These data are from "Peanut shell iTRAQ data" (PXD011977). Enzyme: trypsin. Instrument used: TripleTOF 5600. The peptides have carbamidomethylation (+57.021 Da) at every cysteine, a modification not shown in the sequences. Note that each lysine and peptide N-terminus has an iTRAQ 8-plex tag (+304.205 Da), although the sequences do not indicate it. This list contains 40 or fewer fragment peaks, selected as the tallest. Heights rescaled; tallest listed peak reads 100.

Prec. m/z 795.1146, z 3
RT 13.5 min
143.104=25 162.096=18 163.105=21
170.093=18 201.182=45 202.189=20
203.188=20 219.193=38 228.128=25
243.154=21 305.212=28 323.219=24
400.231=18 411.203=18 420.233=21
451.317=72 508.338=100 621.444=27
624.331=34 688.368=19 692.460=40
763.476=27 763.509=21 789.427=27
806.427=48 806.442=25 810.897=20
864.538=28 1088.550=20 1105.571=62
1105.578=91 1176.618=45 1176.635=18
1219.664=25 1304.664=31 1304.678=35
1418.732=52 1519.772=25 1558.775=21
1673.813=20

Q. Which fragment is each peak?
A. 305.212 [intact tag], 451.317 [y1], 508.338 [y2], 624.331 [b9 2+], 688.368 [y12-H2O 2+], 692.460 [y4], 763.509 [y5], 789.427 [parent-NH3 3+], 806.427 [b4], 810.897 [b13 2+], 864.538 [y6], 1088.550 [b7-NH3], 1105.578 [b7], 1176.618 [b8], 1304.678 [b10], 1418.732 [b11], 1519.772 [b12], 1673.813 [b14-H2O]

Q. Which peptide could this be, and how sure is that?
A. ERTDALDAAGNTTAAIGK [99%]

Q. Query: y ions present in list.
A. y1, y2, y4, y5 and y6.

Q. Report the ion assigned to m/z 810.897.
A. Peak at m/z 810.897, assigned b13 2+: the first 13 residues (ERTDALDAAGNTT), charge 2+.